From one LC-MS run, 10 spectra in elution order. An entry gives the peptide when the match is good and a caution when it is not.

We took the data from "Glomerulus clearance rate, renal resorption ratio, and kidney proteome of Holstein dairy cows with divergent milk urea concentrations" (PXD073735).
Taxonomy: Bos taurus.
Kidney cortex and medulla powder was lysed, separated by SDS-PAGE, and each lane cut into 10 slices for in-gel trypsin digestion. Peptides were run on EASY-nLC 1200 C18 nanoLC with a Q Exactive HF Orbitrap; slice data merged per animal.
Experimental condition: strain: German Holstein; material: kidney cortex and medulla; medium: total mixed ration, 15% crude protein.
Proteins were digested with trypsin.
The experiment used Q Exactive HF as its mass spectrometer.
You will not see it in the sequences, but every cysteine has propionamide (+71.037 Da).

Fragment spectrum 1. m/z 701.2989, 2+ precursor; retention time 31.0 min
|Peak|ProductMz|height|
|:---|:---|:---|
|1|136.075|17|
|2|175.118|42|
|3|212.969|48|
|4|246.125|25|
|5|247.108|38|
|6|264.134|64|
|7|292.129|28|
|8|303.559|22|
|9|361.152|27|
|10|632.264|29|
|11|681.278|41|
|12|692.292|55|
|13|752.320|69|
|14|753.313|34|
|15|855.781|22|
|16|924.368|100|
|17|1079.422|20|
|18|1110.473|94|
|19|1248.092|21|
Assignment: QYSVGDAP(+15.99)DYDR, very low, 35%
Peak identities:
136.075: immonium Y
175.118: y1
264.134: a2
292.129: b2
361.152: b3-H2O
632.264: b6-H2O
681.278: y5
692.292: precursor-H2O 2+
752.320: y6
924.368: y8
1110.473: y10

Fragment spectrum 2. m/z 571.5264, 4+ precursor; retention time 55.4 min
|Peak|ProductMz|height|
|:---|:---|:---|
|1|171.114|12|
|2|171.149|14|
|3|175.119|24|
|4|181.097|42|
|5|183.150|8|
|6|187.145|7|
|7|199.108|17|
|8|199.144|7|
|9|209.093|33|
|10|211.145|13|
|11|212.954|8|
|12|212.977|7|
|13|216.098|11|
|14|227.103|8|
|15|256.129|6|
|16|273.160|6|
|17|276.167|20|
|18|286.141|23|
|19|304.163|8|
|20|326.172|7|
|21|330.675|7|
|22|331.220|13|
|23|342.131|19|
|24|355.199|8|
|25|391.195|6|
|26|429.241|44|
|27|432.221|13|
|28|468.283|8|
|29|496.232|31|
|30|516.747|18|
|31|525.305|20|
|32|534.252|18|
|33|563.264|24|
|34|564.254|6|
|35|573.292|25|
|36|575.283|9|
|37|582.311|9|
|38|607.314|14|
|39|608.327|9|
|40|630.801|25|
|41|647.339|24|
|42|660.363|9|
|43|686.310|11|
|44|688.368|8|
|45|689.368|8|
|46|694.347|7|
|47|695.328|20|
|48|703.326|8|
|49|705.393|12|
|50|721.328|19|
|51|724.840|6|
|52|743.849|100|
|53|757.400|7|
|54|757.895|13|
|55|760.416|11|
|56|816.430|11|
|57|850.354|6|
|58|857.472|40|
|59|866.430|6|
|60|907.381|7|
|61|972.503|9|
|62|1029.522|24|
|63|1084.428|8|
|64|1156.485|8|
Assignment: IPSAVGYQPTLATDM(+15.99)GTMQER picked at isotope +1, high, 98%
Bonds covered: 10 of 20; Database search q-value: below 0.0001
Peak identities:
175.119: y1
183.150: a2
211.145: b2
304.163: y2
432.221: y3
468.283: b5
525.305: b6
563.264: y4
688.368: b7
689.368: b7 iso1
703.326: y6-H2O
721.328: y6
816.430: b8
850.354: y7-H2O

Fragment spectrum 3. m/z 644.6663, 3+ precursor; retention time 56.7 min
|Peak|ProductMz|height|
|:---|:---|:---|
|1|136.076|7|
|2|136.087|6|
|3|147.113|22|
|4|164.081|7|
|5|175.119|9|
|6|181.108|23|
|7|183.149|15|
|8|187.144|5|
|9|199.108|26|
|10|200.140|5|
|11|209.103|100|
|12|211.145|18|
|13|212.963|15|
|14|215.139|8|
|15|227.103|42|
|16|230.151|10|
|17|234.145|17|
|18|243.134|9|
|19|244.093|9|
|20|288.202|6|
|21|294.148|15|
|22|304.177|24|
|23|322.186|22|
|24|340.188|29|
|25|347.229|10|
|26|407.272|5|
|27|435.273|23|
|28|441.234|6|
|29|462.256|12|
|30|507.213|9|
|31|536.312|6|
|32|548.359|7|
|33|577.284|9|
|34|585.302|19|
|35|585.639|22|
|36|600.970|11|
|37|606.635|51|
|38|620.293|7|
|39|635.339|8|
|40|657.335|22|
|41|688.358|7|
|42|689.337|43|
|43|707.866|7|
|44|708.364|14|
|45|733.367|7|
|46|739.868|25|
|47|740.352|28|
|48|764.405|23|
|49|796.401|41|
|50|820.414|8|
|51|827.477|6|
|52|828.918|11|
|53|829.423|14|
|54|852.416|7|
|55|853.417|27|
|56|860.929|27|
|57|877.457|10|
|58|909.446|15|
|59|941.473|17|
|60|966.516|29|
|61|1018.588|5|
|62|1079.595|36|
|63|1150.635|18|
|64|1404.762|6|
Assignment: LPELTPAERDDLSSIM(+15.99)K picked at isotope +1, fairly high, 90%
Bonds covered: 7 of 16; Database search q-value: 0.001
Peak identities:
147.113: y1
183.149: a2
211.145: b2
230.151: y2-CH4SO
294.148: y2
340.188: b3
441.234: int. PELT
536.312: b5-H2O
606.635: y16 3+
689.337: y12 2+
707.866: y13-CH4SO 2+
708.364: y13-CH4SO 2+ iso1
739.868: y13 2+
764.405: y14-CH4SO 2+
796.401: y14 2+
852.416: y15-NH3 2+
860.929: y15 2+
877.457: y16-CH4SO 2+
909.446: y16 2+

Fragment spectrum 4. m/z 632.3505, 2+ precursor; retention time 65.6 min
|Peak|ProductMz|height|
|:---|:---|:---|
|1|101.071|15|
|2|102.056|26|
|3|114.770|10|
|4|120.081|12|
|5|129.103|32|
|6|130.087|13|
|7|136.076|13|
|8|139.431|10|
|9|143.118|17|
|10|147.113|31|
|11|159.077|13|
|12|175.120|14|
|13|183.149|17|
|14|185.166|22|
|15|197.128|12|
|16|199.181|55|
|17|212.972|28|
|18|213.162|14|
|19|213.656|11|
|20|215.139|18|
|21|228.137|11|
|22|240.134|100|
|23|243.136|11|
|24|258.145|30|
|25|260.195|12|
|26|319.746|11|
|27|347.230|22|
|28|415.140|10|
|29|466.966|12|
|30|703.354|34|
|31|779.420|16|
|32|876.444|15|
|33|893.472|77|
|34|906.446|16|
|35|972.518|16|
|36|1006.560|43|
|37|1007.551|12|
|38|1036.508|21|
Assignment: ASVLNTW(+31.99)ISLK, fairly high, 85%
Bonds covered: 7 of 10; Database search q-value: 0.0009
Peak identities:
129.103: y1-H2O
130.087: y1-NH3
147.113: y1
159.077: b2
240.134: b3-H2O
258.145: b3
260.195: y2
347.230: y3
779.420: y6
876.444: y7-NH3
893.472: y7
1006.560: y8

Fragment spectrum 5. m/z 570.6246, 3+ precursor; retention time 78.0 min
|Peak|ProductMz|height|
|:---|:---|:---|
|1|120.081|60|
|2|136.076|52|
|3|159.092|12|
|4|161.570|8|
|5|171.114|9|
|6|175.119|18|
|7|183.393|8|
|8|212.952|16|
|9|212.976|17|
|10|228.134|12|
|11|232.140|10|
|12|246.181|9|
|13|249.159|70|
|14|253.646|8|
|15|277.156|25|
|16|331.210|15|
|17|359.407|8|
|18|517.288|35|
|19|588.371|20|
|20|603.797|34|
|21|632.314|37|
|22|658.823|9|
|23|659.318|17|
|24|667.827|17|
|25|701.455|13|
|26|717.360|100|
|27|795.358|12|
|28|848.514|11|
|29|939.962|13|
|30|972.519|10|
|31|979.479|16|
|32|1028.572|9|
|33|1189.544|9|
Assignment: YIVQPDGLAVDWVGR and a sodium ion in place of a proton (+21.982 Da), position not fixed by the fragments, fairly high, 90%
Peak identities:
136.076: immonium Y
159.092: immonium W
171.114: int. GL
175.119: y1
228.134: int. VQ
232.140: y2
249.159: a2
277.156: b2
331.210: y3
517.288: y4
603.797: y11 2+
632.314: y5
658.823: y12-H2O 2+
659.318: y12-NH3 2+
667.827: y12 2+
717.360: y13 2+
795.358: b7
972.519: y9
979.479: b9
1189.544: y11-NH3

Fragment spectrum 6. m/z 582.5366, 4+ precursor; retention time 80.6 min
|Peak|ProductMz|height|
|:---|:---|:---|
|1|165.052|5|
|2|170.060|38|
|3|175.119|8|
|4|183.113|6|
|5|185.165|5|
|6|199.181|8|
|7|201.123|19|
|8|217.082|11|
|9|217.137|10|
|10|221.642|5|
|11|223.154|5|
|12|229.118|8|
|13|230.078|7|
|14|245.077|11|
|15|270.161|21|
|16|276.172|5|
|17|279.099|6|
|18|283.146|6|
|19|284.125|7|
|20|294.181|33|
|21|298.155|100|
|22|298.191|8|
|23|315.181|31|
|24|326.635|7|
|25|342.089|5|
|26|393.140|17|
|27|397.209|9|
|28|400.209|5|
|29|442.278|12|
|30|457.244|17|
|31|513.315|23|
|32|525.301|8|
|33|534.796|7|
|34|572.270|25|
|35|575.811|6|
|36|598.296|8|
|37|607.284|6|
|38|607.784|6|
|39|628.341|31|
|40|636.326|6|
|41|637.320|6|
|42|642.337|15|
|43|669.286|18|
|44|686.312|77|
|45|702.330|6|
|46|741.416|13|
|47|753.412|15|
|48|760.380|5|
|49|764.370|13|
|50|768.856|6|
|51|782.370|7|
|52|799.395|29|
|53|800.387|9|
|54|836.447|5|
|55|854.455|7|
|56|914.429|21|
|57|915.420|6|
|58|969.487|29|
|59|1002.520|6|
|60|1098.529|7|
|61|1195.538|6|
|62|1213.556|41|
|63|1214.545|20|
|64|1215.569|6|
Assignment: WKPADLKEVTDEDLNDYFK picked at isotope +1, high, 99%
Bonds covered: 9 of 18; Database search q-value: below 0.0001
Peak identities:
183.113: int. VT-H2O
201.123: int. VT
217.082: int. TD
229.118: int. DL
230.078: int. ND
245.077: int. DE
276.172: y2-H2O
279.099: int. DY
284.125: int. PAD
294.181: y2
298.155: b2-NH3
315.181: b2
393.140: int. NDY
397.209: int. PADL
400.209: y6 2+
457.244: y3
525.301: int. PADLK
572.270: y4
575.811: b10-H2O 2+
598.296: b5
642.337: b11 2+
669.286: y5-NH3
686.312: y5
764.370: b13 2+
782.370: y6-NH3
799.395: y6
914.429: y7

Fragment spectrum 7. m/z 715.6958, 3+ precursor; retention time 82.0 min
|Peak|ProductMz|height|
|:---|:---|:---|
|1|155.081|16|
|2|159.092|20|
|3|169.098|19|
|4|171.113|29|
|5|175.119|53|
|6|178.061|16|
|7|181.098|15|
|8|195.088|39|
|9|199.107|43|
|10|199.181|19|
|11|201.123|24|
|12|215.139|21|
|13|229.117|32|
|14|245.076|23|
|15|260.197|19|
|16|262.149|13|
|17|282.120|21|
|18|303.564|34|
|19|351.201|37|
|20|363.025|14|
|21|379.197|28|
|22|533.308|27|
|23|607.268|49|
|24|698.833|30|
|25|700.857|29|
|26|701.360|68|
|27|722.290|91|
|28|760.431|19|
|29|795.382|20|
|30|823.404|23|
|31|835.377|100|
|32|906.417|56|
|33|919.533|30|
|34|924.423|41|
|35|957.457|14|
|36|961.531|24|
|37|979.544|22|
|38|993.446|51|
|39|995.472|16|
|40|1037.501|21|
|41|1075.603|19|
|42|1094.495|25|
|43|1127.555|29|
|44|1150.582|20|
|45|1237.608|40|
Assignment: QPAVLILDEATSALDSESER picked at isotope +1, fairly high, 90%
Bonds covered: 8 of 19; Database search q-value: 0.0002
Peak identities:
175.119: y1
379.197: b4-NH3
607.268: y5
722.290: y6
835.377: y7
906.417: y8
961.531: b9-H2O
979.544: b9
993.446: y9
1094.495: y10

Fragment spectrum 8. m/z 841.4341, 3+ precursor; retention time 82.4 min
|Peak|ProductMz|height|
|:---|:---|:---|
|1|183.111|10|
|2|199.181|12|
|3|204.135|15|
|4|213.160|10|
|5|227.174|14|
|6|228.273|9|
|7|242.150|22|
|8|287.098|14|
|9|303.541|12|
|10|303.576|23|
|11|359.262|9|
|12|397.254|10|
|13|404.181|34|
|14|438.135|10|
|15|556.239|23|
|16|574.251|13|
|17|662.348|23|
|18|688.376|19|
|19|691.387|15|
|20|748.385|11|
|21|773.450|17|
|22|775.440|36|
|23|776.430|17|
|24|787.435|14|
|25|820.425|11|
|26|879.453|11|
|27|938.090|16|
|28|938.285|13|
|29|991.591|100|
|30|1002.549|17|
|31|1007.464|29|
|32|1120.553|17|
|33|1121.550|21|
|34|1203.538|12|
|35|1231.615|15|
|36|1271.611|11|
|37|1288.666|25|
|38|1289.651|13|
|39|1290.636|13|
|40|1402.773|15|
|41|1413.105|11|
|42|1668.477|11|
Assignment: EDYSGKDVLILGGGDGGILCEIVK picked at isotope +1, fairly high, 90%
Bonds covered: 8 of 23; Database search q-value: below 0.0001
Peak identities:
287.098: int. GGGD
359.262: y3
662.348: y5
775.440: y6
1002.549: y9
1007.464: b9
1120.553: b10
1121.550: b10 iso1
1231.615: y12
1271.611: y13-NH3
1288.666: y13
1290.636: b12

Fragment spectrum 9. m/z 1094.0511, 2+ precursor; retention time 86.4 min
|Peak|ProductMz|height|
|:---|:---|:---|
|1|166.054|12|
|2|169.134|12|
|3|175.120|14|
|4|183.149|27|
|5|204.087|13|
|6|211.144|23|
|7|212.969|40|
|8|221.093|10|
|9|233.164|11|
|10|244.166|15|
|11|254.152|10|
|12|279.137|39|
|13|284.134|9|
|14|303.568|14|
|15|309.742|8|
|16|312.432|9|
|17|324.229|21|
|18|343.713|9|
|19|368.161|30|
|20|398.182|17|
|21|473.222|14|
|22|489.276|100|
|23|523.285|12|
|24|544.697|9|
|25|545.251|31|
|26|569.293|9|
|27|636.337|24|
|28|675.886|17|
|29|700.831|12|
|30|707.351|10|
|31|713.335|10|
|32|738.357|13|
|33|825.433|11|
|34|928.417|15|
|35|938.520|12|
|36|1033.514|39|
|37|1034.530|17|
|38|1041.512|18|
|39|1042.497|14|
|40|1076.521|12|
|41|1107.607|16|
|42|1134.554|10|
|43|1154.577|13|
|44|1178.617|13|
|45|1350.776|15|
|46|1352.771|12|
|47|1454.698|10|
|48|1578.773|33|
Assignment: SEPVGVCGQIIPWNFPLLM(+15.99), fairly high, 90%
Bonds covered: 8 of 18; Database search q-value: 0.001
Peak identities:
166.054: y1
254.152: int. PVG
279.137: y2
324.229: int. IIP
398.182: int. PWN
489.276: y4
545.251: int. PWNF
569.293: b6
636.337: y5
928.417: b9
1033.514: y8
1041.512: b10
1154.577: b11

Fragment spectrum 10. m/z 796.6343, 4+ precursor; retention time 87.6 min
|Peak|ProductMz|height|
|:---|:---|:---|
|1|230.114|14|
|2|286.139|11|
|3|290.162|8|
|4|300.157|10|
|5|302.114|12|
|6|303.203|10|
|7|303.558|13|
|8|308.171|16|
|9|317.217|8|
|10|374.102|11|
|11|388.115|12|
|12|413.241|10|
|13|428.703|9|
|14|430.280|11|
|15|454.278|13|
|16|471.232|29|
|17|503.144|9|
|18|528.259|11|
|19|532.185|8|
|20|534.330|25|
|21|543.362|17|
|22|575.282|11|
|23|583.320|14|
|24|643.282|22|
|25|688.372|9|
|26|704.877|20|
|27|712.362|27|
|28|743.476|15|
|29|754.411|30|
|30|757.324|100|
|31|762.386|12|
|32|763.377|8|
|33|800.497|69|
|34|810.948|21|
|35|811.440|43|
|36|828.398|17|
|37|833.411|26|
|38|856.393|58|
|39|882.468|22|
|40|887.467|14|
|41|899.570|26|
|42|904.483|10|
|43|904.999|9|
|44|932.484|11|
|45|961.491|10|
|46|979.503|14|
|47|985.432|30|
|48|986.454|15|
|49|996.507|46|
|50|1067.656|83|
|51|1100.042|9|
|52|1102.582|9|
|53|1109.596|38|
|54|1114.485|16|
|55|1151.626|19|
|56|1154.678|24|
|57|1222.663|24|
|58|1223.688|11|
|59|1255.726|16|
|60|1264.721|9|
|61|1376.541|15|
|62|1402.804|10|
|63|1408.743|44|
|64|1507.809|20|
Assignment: HGLYGDNVEEM(+15.99)DWLVGEILNAVEEHGLK picked at isotope +1, high, 98%
Bonds covered: 22 of 27; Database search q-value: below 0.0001
Peak identities:
286.139: int. VGE
290.162: b3-H2O
300.157: int. GEI
302.114: int. DW
308.171: b3
317.217: y3
413.241: int. GEIL
428.703: b8 2+
454.278: y4
471.232: b4
528.259: b5
583.320: y5
643.282: b6
704.877: y13 2+
712.362: y6
754.411: y14 2+
757.324: b7
810.948: y15 2+
811.440: y7
828.398: a8
856.393: b8
882.468: y8
961.491: y17 2+
985.432: b9
996.507: y9
1109.596: y10
1114.485: b10
1222.663: y11
1376.541: b12
1408.743: y13
1507.809: y14